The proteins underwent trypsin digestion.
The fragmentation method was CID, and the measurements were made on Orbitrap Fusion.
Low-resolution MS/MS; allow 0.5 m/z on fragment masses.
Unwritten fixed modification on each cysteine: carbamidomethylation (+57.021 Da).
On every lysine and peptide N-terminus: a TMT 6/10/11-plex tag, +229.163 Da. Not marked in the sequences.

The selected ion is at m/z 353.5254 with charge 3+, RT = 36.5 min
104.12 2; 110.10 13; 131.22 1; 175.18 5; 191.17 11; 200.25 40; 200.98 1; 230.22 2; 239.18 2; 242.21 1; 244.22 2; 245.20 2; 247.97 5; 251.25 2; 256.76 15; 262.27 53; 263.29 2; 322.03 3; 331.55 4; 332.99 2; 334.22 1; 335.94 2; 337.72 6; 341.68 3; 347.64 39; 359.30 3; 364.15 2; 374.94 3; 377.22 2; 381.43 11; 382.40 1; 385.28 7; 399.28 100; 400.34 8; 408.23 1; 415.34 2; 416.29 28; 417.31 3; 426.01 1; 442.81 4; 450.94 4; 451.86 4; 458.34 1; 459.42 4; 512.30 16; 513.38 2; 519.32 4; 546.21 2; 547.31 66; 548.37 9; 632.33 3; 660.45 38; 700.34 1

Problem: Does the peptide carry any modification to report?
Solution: None.

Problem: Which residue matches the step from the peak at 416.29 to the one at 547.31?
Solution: Observed difference: 131.02. Matching residue: methionine (M). Residue mass: 131.04.

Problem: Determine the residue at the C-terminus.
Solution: Arginine (R).

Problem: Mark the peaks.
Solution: M immonium at 104.12; H immonium at 110.10; y1 at 175.18; y3^2 at 200.25; y2-H2O at 244.22; y4^2 at 256.76; y2 at 262.27; p-H2O^3 at 347.64; b1 at 359.30; y3 at 399.28; y3 isotope at 400.34; b2 at 416.29; b2 isotope at 417.31; b6^2 at 442.81; y4 at 512.30; y4 isotope at 513.38; a3 at 519.32; b3 at 547.31; b3 isotope at 548.37; b4 at 660.45

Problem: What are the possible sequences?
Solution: EGMLHSR
Match probability: 0.99

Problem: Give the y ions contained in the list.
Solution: y1, y2, y3 and y4.

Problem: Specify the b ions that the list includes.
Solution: b1, b2, b3, b4 and b6.